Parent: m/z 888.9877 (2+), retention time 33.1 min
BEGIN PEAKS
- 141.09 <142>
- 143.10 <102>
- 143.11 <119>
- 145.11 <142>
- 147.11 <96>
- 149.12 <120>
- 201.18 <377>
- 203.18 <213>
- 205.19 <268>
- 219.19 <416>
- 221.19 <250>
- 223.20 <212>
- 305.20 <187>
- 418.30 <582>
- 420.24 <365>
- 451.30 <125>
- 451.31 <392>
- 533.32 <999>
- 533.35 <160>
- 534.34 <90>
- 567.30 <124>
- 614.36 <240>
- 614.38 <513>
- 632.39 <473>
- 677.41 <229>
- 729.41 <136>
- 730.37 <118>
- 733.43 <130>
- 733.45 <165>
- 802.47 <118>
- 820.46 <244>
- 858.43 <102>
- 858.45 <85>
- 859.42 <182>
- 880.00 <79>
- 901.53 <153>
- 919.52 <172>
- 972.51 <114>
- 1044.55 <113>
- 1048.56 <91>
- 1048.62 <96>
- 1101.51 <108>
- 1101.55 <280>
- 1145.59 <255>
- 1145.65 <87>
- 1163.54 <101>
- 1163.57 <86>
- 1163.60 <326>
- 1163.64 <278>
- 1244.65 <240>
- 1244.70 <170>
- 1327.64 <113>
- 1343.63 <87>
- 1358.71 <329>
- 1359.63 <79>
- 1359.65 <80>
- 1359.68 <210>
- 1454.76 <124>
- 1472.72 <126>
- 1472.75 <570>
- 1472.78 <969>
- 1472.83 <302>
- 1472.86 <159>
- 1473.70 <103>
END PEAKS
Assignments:
y_1: 451.31
y_2: 614.38
y_3: 729.41
y_4: 858.45
y_6: 1044.55
y_7: 1145.59
y_8: 1244.65
y_9: 1359.68
b_1: 418.30
b_2: 533.32
b_3: 632.39
b_4: 733.43
b_5: 820.46
b_6: 919.52
b_7: 1048.56
b_8: 1163.60
b_6-H2O: 901.53
Best hit: [iTRAQ8plex]-LDVTSVEDYK[iTRAQ8plex] (99%)
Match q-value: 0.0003

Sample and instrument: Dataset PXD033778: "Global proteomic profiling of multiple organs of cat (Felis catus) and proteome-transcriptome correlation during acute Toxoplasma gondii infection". Species sampled: Felis catus. The sample: time: 7 days post-infection. Proteins were proteolysed with trypsin. Mass spectrometer: TripleTOF 5600.